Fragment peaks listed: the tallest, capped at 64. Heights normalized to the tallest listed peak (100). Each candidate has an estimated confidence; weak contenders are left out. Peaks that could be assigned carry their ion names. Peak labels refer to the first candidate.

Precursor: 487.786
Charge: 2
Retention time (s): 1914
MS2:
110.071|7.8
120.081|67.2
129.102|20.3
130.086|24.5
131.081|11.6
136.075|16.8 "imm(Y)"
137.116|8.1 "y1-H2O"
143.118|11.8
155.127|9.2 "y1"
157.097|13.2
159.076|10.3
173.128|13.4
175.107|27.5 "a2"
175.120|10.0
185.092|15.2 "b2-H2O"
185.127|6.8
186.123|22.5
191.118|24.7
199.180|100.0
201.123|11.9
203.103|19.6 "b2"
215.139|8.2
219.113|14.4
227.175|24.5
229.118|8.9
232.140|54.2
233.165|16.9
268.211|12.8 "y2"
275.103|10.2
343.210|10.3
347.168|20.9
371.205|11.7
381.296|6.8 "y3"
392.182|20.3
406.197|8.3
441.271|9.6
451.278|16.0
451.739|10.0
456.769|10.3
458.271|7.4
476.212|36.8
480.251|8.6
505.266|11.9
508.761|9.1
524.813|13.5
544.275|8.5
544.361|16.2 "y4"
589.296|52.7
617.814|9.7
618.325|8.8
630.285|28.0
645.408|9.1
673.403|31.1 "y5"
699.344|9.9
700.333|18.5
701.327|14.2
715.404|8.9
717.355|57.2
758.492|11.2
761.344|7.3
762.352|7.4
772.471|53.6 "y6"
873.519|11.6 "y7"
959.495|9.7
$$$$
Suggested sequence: TTVEYLIK[Label:13C(6)15N(2)] 99%
Modifications: a heavy SILAC label on K8; Chemical formula: C39[13C]6H75N7[15N]2O14; Theoretical neutral mass: 973.5575 Da; Bonds covered: 7 of 7; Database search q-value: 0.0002; Protein's organism: Homo sapiens; Precursor neutral mass: 973.557 Da

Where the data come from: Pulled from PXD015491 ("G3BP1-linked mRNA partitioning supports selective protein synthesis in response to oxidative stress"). Organism(s): Homo sapiens. Recorded for this sample: strain: PC-3; material: cells; extract: streptavidin pull-down of APEX-biotinylated proteins; silac mix: light empty-vector APEX control and heavy APEX-G3BP1. Proteins were subjected to digestion with trypsin. Instrument = Orbitrap Fusion Lumos; fragmentation = HCD.